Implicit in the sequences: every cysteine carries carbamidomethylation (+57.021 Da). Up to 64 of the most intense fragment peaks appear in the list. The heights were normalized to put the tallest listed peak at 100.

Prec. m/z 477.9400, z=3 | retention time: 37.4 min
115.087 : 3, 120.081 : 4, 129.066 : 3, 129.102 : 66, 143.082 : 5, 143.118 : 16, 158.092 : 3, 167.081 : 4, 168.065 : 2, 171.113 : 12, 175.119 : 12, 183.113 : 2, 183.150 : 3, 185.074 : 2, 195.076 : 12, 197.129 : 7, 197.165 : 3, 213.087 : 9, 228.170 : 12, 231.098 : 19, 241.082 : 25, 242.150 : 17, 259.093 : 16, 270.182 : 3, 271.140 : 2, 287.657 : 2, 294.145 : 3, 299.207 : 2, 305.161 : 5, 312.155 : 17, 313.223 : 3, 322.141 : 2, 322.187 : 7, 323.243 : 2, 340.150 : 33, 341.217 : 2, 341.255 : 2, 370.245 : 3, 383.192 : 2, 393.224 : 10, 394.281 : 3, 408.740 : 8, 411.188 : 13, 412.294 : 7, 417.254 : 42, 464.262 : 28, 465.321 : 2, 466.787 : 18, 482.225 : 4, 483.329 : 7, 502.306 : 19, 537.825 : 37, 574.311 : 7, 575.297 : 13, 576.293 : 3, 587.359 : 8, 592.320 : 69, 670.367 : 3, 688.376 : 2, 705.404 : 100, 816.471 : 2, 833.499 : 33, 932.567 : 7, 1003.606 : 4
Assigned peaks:
- 175.119: y1
- 322.187: y2
- 393.224: y3
- 464.262: y4
- 592.320: y5
- 705.404: y6
- 833.499: y7
- 417.254: y7++
- 932.567: y8
- 466.787: y8++
- 1003.606: y9
- 502.306: y9++
- 537.825: y10++
- 587.359: y11++
- 259.093: b2
- 158.092: y1-NH3
- 305.161: y2-NH3
- 575.297: y5-NH3
- 688.376: y6-NH3
- 816.471: y7-NH3
- 408.740: y7-NH3++
- 241.082: b2-H2O
- 340.150: b3-H2O
- 411.188: b4-H2O
- 482.225: b5-H2O
- 231.098: a2
- 115.087: AA-CO internal
- 143.082: AA internal
- 143.118: VA-CO internal
- 171.113: VA internal
- 228.170: VK internal
- 242.150: IQ internal
- 271.140: QAA internal
- 299.207: AVK internal
- 341.217: VAAV internal
- 341.255: VKI internal
- 370.245: KIQ internal
- 412.294: AVKI internal
- 120.081: imm(F)
First choice: EEVAAVKIQAAFR
Confidence in the match: 0.90
Runners-up: none in contention
Modified residues: none
Elemental formula: C64H106N18O19
Precursor mass error: +7.0 ppm
Protein: Sperm surface protein Sp17 (SPA17, Q15506)
Residues the ladder does not order: none

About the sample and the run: Material from Homo sapiens was analysed. Enzymatic digestion was performed using trypsin. Spectra were acquired by HCD fragmentation.